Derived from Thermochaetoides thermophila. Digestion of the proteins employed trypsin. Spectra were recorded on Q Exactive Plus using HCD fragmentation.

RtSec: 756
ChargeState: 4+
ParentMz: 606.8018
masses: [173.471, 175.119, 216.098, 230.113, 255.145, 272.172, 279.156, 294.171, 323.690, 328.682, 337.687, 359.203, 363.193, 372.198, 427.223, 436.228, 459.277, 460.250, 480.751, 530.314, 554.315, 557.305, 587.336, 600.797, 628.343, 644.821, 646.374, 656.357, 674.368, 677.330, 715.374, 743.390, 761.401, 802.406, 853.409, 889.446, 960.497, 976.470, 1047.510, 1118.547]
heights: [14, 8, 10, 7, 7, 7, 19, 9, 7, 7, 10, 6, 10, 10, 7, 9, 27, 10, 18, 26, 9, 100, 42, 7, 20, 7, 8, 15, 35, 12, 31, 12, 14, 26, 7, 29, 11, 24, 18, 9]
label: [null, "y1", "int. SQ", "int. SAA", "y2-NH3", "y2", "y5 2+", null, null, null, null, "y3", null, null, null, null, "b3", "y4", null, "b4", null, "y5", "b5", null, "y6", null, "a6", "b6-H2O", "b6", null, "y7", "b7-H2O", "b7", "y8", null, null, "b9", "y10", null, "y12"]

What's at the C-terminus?
R (arginine).

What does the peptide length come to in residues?
25 residues.

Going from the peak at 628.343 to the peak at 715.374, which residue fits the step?
For a gap of 87.031, the match is serine (S), with residue mass 87.032.

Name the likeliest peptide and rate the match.
1) [TMT6plex]-SAAAGSSQASTSAAASSSSAPTSPR, confident

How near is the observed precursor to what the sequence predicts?
The calculated m/z equals 606.8005; accordingly, the error equals +2.2 ppm.

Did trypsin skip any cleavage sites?
No site was missed.